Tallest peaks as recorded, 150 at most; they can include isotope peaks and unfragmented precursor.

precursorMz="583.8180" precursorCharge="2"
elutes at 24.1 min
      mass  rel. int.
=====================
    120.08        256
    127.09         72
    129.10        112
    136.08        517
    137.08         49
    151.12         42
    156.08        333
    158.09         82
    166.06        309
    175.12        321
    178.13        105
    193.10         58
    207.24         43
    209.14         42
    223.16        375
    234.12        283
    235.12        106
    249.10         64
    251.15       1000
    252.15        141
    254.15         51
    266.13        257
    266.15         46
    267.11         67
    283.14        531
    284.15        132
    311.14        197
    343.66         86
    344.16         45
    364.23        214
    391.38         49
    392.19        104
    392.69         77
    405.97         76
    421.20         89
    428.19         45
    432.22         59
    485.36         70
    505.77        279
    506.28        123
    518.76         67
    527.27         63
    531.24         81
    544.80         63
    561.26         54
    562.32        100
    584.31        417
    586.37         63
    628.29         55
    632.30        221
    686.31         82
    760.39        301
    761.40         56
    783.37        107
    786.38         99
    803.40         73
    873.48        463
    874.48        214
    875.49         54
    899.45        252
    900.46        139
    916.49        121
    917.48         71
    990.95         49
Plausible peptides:
1) LHLK(carb)AEQER	90%
Monoisotopic mass: 1165.6204 Da; Precursor error: +0.9 ppm; Cleavages seen: 7 of 8; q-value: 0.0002; Protein's organism: Salpingoeca rosetta; Observed mass: 1165.621 Da
Marked peaks: y1-NH3 (158.09), y1 (175.12), a2 (223.16), b2 (251.15), b2 M+1 (252.15), b3 (364.23), y3 (432.22), y8-NH3^2 (518.76), y8^2 (527.27), y4 (561.26), y5 (632.30), y6 (803.40), y7-NH3 (899.45), y7-NH3 M+1 (900.46), y7 (916.49), y7 M+1 (917.48)

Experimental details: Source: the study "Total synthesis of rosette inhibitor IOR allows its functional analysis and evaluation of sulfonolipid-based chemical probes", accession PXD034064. Protease used: trypsin.